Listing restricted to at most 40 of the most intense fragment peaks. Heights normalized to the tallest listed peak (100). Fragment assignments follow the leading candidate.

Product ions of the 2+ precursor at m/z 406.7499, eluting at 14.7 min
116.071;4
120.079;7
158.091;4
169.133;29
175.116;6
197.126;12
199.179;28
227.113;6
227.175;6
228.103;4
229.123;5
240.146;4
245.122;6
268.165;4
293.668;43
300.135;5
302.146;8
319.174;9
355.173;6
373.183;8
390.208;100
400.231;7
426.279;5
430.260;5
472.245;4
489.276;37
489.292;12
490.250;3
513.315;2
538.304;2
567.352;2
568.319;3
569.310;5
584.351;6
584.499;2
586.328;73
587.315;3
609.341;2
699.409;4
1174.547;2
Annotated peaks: 175.116 y1 +R; 319.174 y3 +GS; 390.208 y4 +A; 489.276 y5 +V; 586.328 y6 +P; 293.668 y6^2+; 699.409 y7 +L; 227.175 b2 +LL; 158.091 y1-17; 245.122 y2-17; 302.146 y3-17; 373.183 y4-17; 472.245 y5-17; 568.319 y6-18; 199.179 a2; 169.133 internal-PV-28; 197.126 internal-PV; 268.165 internal-PVA
First choice: LLPVAGSR
Assignment confidence: highly likely, 90%
Modifications: none
Formula: C36H65N11O10
Mass error: -7.8 ppm
Intensity explained: 79%
Cleavages seen: 6 of 7

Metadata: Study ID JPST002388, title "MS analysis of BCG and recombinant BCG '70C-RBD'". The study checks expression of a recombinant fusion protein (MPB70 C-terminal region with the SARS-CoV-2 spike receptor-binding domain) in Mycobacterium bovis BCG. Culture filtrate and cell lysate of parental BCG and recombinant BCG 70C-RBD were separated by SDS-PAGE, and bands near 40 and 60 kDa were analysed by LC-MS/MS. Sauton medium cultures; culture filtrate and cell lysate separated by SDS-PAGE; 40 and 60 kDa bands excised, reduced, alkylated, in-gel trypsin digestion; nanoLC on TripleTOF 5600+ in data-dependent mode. Experimental condition: organism: Mycobacterium bovis BCG; medium: Sauton medium; extract: SDS-PAGE gel band, in-gel trypsin digest. Proteins were subjected to digestion with trypsin. Mass spectrometer used: TripleTOF 5600.